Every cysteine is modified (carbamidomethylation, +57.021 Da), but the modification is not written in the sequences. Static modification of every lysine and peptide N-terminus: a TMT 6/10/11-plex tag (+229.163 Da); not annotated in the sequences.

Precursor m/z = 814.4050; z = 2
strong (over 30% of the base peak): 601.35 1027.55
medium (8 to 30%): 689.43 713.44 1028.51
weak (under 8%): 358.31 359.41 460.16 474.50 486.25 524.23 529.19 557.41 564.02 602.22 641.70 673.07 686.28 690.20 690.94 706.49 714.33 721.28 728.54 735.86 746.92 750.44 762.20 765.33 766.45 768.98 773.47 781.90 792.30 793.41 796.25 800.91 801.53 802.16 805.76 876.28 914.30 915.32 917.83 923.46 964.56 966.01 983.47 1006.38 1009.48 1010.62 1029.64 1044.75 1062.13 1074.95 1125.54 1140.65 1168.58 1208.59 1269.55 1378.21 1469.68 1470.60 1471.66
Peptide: QQDPGCPGVTPSR (prob. 0.99)
Formula: C64[13C]4H111N20[15N]O23S | Monoisotopic mass: 1626.7987 Da | Precursor mass error: -2.0 ppm | Cleavages seen: 6 of 12 | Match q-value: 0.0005 | Taxon: Homo sapiens
Labelled peaks: y4 = 460.16, y7 = 713.44, y10 = 1027.55, b1 = 358.31, b2 = 486.25, b3 = 601.35, b6 = 915.32, b9 = 1168.58, b10 = 1269.55, y10-H2O = 1009.48, b3 isotope = 602.22, y7 isotope = 714.33, y10 isotope = 1028.51

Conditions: Sample origin: Homo sapiens. Sample conditions: fraction: 5. Protein cleavage by trypsin. These are CID spectra acquired on Orbitrap Fusion Lumos. Fragment tolerance: 0.5 m/z.